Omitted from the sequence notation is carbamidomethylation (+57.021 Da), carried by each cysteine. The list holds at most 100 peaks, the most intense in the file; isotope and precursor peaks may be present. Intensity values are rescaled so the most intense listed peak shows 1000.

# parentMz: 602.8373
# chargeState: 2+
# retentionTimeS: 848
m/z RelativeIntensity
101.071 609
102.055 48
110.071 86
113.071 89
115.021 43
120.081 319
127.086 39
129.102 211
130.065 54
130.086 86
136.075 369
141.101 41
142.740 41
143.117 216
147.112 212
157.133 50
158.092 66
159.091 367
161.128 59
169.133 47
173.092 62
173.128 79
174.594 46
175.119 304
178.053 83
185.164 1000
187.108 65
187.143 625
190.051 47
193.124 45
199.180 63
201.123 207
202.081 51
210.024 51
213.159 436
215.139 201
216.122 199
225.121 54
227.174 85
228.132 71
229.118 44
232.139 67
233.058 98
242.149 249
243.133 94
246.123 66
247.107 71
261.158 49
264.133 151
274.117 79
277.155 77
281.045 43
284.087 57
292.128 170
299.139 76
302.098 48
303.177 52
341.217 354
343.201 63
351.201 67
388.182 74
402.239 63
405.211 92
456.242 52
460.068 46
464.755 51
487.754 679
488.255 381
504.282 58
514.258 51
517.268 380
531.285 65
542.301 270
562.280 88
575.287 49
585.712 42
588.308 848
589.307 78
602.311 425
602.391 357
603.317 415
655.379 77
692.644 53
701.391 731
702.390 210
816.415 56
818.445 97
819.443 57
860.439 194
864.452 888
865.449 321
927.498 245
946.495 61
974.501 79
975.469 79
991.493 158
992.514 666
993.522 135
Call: VIQYLAS(+27.99)VAGR
Confidence: 0.90
Alternatives: none
Formula: C54H89N15O16; Theoretical neutral mass: 1203.6612 Da; Mass error: -0.9 ppm; Source protein: Myosin-2 heavy chain (mhcA, P08799); Position in protein: 192-202; Protein's organism: Dictyostelium discoideum; Residues the ladder does not order: V1-I2
Fragment assignments:
m/z 175.119: y1
m/z 232.139: y2
m/z 303.177: y3
m/z 402.239: y4
m/z 517.268: y5
m/z 588.308: y6
m/z 701.391: y7
m/z 351.201: y7²⁺
m/z 864.452: y8
m/z 992.514: y9
m/z 213.159: b2
m/z 341.217: b3
m/z 504.282: b4
m/z 158.092: y1-NH3
m/z 974.501: y9-H2O
m/z 975.469: y9-NH3
m/z 487.754: y9-H2O²⁺
m/z 185.164: a2
m/z 228.132: int(VAG)
m/z 242.149: int(IQ)
m/z 264.133: int(QY-CO)
m/z 277.155: int(YL)
m/z 292.128: int(QY)
m/z 405.211: int(IQY)
m/z 101.071: Q immonium
m/z 136.075: Y immonium
m/z 488.255: y9-H2O²⁺ 13C
m/z 589.307: y6 13C
m/z 702.390: y7 13C
m/z 865.449: y8 13C
m/z 993.522: y9 13C

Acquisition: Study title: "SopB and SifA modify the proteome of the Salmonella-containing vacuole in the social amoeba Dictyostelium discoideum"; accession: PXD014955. Species listed for the study: Dictyostelium discoideum and Salmonella enterica subsp. enterica serovar Typhimurium str. 14028S. Vacuole-enriched fractions run on NuPAGE 4-12% gel, each lane cut into 10 slices, reduced, alkylated, in-gel trypsin digestion, C18 desalting; nano-LC (EASY-nLC 1000, 15 cm C18, 30 min gradient) on Q Exactive Plus, DDA top-10 HCD. Sample conditions: fraction: gel slice 1. Enzyme used for proteolysis: trypsin. Fragmentation was done with HCD.